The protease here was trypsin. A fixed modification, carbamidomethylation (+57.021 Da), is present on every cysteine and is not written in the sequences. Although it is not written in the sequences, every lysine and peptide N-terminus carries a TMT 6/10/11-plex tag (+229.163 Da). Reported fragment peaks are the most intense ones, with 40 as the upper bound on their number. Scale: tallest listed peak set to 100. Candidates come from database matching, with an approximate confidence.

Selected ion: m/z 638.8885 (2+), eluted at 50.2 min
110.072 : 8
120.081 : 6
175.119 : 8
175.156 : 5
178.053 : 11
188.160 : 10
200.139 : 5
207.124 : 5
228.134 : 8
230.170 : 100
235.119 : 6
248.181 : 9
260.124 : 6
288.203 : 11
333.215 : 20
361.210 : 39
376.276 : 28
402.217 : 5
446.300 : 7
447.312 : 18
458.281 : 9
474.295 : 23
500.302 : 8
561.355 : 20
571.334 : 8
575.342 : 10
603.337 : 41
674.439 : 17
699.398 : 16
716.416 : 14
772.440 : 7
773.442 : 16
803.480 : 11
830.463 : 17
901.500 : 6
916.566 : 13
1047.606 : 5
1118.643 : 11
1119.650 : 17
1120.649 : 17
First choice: MLELNAK
Certainty: 99%
Precursor mass error: -0.2 ppm
Explained intensity: 66%
Backbone bonds with an ion: 6 of 6
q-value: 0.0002
Neutral mass: 1275.762 Da
Stretches of unproven order: none
Assignments: intact tag (230.170) | b3 (603.337) | b1 (361.210) | y1 (376.276) | b2 (474.295) | a1 (333.215) | y3 (561.355) | y2 (447.312) | b5 (830.463) | y4 (674.439) | b4 (716.416) | y6 (916.566) | y5 (803.480) | a3 (575.342) | int(LN) (228.134) | a2 (446.300) | b6 (901.500) | int(LN-CO) (200.139)